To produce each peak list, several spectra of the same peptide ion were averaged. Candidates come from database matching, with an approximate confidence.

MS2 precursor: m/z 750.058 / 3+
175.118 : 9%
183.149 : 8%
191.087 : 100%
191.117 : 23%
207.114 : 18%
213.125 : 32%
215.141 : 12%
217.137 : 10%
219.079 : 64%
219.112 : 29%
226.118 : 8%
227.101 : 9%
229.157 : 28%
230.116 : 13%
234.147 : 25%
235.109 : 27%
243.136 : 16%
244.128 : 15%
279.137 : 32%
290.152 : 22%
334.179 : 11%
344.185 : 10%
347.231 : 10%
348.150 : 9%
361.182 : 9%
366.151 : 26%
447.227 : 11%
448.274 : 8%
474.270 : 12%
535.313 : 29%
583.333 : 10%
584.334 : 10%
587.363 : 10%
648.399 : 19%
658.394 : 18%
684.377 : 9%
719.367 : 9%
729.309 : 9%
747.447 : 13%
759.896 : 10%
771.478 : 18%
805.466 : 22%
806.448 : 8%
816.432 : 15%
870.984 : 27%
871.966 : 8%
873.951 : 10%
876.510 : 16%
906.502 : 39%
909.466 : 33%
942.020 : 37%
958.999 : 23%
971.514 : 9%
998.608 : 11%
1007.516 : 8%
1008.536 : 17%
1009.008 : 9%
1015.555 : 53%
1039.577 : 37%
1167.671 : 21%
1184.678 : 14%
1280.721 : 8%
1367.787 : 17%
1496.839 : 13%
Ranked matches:
1) SMFAAMLESLKYEVISTLSK [99%]
Modifications: none | Formula: C101H166N22O31S2 | Calculated monoisotopic mass: 2247.1531 Da | Cleavages seen: 15 of 19
Fragment matches:
191.087 → a2+
191.117 → internal FA-CO
215.141 → internal TL
219.079 → b2+
219.112 → internal FA
234.147 → y2+
243.136 → internal LE
290.152 → internal FAA
347.231 → y3+
366.151 → b3+
448.274 → y4+
535.313 → y5+
584.334 → y10++
648.399 → y6+
805.466 → y14++
870.984 → y15++
876.510 → y8+
906.502 → y16++
942.020 → y17++
1015.555 → y18++
1039.577 → y9+
1167.671 → y10+
1367.787 → y12+
1496.839 → y13+

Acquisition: Taxonomy: Escherichia coli. Ion dissociation was performed by HCD.